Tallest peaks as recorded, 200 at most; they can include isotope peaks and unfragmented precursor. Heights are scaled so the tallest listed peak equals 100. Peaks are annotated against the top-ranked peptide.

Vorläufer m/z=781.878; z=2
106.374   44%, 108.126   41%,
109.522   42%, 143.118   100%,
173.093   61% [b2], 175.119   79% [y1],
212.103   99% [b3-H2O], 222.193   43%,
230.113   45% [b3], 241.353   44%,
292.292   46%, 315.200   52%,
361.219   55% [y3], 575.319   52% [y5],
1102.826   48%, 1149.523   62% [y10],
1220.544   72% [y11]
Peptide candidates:
* ATGIAC(cam)DIADVDSVR	0.99
Modified residues: carbamidomethylation on C6; Monoisotopic mass: 1561.7406 Da; Share of listed intensity explained: 53%; Bond coverage: 7 of 14; Protein match: Glucose 1-dehydrogenase (H16_B1140, Q0K243); Species: Cupriavidus necator; Measured neutral mass: 1561.741 Da; Residues whose order the peaks leave open: A1-T2, C6-D10, V11-D12, S13-V14

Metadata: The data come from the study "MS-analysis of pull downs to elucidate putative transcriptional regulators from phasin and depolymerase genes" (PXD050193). Sample source (organism): Cupriavidus necator H16. Recorded for this sample: strain: Re2058/pCB113 (derived from H16); material: promoter pull-down eluate from crude protein extract; medium: mineral salts medium with canola oil and urea; treatment: promoter DNA pull-down. Enzyme used for proteolysis: trypsin. Instrument | Q Exactive HF. Note that fragments of known charge are reported as if singly charged.